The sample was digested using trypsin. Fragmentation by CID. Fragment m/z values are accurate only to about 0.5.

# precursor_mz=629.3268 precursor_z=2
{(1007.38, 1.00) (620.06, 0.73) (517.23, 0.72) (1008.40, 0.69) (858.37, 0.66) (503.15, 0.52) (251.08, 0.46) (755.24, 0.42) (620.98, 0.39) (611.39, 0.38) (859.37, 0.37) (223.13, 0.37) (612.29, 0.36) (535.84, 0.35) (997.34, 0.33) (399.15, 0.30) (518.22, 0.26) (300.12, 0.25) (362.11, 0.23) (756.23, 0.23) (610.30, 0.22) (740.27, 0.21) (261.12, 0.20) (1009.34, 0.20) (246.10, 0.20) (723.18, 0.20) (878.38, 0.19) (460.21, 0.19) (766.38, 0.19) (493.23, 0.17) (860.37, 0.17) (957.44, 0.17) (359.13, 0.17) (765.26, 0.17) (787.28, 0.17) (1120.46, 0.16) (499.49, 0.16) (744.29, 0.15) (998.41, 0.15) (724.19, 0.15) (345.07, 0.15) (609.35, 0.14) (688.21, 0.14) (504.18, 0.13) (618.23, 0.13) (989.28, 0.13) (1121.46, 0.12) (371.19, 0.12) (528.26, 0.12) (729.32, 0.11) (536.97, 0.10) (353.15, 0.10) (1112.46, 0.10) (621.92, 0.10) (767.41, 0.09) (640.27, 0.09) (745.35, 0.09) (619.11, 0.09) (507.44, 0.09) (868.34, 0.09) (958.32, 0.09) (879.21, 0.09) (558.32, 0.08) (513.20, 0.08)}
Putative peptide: HIELFDLENK
Confidence: secure
Competing matches: none close
Mods: none; Share of listed intensity explained: 43%; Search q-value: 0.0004; Stretches of unproven order: N9-K10
Fragment matches:
223.13 a2+
251.08 b2+
261.12 y2+
362.11 b3-H2O+
493.23 b4+
503.15 y4+
618.23 y5+
620.06 parent-H2O++
640.27 b5+
755.24 b6+
756.23 b6+ M+1
765.26 y6+
868.34 b7+
878.38 y7+
879.21 y7+ M+1
997.34 b8+
998.41 b8+ M+1
1007.38 y8+
1008.40 y8+ M+1
1120.46 y9+
1121.46 y9+ M+1